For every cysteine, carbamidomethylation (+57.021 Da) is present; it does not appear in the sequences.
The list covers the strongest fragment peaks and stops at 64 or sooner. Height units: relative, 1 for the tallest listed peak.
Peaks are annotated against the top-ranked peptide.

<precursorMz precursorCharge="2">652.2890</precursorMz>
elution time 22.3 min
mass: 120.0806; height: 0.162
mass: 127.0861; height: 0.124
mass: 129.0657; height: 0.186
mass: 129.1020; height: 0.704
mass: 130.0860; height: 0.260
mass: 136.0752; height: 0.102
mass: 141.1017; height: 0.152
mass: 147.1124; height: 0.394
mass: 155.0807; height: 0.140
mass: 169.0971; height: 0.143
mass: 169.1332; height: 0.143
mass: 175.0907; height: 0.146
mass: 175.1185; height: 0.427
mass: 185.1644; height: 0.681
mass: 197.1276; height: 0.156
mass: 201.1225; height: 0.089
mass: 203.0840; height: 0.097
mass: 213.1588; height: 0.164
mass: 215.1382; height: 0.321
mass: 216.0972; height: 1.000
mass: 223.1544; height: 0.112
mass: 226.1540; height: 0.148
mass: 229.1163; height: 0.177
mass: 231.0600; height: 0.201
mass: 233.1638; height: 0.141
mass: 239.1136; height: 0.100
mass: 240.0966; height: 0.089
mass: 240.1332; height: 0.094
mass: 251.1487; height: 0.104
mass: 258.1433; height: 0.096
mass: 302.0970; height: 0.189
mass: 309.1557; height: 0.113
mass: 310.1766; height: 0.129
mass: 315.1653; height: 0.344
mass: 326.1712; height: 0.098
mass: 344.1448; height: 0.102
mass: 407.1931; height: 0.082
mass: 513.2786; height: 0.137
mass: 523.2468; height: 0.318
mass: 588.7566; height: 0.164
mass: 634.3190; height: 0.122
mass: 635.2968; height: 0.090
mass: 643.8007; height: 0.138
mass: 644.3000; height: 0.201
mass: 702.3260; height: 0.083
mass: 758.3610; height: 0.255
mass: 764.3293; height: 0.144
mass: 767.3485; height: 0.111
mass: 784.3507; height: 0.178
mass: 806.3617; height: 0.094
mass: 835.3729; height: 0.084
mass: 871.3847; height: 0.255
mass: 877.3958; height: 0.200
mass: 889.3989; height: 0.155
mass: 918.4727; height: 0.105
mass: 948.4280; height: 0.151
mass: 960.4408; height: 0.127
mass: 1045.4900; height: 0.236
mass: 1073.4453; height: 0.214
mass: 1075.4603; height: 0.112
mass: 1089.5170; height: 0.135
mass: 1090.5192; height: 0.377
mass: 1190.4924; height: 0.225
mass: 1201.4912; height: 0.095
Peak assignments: [(129.1020, "y1-H2O"), (130.0860, "y1-NH3"), (147.1124, "y1"), (201.1225, "a2"), (229.1163, "b2"), (344.1448, "b3"), (513.2786, "y5"), (758.3610, "y7"), (871.3847, "y8-H2O"), (889.3989, "y8"), (960.4408, "y9"), (1075.4603, "y10"), (1190.4924, "y11")]
Matches:
#1 IN[Deamidated]DAMNMGHTAK	99%
Modifications: deamidation on N2
Precursor error: -4.8 ppm
Matched intensity: 24%
Bond coverage: 7 of 11
Source protein: Ubiquinone biosynthesis protein COQ9, mitochondrial (Coq9, Q8K1Z0)
Residues: 272-283
Organism: Mus musculus
Neutral mass: 1302.563 Da

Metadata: Material from Mus musculus was analysed. Conditions of this sample: material: male germ cells; fraction: fraction 1. The protease used was trypsin. MS/MS on Q Exactive HF, fragmentation by HCD.